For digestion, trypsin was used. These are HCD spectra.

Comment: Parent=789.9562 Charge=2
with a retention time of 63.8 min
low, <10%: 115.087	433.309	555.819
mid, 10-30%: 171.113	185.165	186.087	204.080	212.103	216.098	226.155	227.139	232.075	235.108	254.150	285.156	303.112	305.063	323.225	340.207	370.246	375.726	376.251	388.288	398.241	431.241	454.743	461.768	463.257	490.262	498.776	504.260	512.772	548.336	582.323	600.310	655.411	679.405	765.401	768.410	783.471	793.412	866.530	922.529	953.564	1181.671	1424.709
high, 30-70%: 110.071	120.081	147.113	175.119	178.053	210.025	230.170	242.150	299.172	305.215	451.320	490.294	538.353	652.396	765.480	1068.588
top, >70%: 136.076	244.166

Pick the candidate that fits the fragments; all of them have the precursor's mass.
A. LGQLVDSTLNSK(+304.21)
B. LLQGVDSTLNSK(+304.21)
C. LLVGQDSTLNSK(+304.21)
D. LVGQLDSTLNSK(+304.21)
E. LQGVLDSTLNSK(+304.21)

Option E.

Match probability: 0.99
Annotated peaks: {"451.320": "y1", "538.353": "y2", "652.396": "y3", "765.480": "y4", "866.530": "y5", "953.564": "y6", "1068.588": "y7", "1181.671": "y8", "242.150": "b2", "299.172": "b3", "398.241": "b4", "433.309": "y1-H2O", "370.246": "a4", "285.156": "internal QGV", "305.215": "whole tag"}